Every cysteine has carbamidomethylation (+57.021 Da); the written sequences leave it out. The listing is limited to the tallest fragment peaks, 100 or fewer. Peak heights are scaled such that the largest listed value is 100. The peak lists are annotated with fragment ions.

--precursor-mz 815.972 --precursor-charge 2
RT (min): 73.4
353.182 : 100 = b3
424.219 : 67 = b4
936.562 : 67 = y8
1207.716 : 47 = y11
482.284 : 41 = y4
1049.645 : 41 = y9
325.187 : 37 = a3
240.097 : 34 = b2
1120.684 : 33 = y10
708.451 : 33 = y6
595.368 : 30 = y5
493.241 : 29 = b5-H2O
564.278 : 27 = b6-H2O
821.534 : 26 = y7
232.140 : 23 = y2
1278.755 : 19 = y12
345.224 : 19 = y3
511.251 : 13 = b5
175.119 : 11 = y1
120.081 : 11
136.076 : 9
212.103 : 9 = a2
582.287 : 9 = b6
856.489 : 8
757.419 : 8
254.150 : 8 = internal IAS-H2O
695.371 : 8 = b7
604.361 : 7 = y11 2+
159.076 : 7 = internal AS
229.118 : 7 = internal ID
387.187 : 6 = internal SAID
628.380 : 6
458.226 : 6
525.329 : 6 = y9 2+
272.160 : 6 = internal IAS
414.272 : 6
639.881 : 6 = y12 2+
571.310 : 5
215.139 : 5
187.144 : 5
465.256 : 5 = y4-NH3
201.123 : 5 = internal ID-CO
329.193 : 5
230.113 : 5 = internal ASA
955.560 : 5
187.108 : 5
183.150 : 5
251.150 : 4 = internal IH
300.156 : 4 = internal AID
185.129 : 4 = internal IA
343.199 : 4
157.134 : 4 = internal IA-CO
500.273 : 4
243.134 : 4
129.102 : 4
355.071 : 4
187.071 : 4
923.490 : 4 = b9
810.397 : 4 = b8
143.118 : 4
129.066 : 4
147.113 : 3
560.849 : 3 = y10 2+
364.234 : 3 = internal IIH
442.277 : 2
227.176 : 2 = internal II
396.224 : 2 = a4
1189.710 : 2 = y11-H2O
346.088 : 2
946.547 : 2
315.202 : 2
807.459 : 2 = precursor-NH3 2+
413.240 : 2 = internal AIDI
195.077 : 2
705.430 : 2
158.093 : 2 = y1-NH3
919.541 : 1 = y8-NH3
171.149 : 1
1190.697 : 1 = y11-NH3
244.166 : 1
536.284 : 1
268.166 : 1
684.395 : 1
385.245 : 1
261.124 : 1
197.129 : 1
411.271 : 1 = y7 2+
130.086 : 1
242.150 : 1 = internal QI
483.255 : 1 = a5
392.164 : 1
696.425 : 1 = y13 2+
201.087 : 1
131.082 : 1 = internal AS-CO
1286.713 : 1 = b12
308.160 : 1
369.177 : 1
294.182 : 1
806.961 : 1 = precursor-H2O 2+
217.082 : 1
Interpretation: (-17.03)-QQIASAIDIIIHLGR (0.99)
Backbone bonds with an ion: 13 of 14; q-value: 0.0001; Protein: Type II secretion system protein E (Cthe_1339, A3DF42); Residues the ladder does not order: Q1-Q2
Probably co-isolated: SVVGLQTFIDDDAEVVESVIGPR, charge 3, m/z 815.76; its peaks: b2 187.108, y3 329.193, b4 343.199, y4 442.277, y6 628.380, y7 757.419, y8 856.489, y9 955.560

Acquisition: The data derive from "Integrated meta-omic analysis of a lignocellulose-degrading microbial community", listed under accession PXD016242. A cellulose-degrading, methane-producing microbial consortium (SEM1b) enriched from a biogas reactor was grown on spruce cellulose and sampled over its life cycle at eight time points in triplicate flasks. Metaproteomics, with metatranscriptomics and metabolomics, was used to estimate absolute protein and RNA levels and protein-to-RNA ratios per population over time. The sample: organism: SEM1b microbial consortium (Ruminiclostridium thermocellum, Coprothermobacter proteolyticus, Methanothermobacter thermautotrophicus and others); material: cells from culture; medium: spruce cellulose medium; time: 23 h. Protein cleavage by trypsin. Instrument and fragmentation method: Q Exactive, HCD.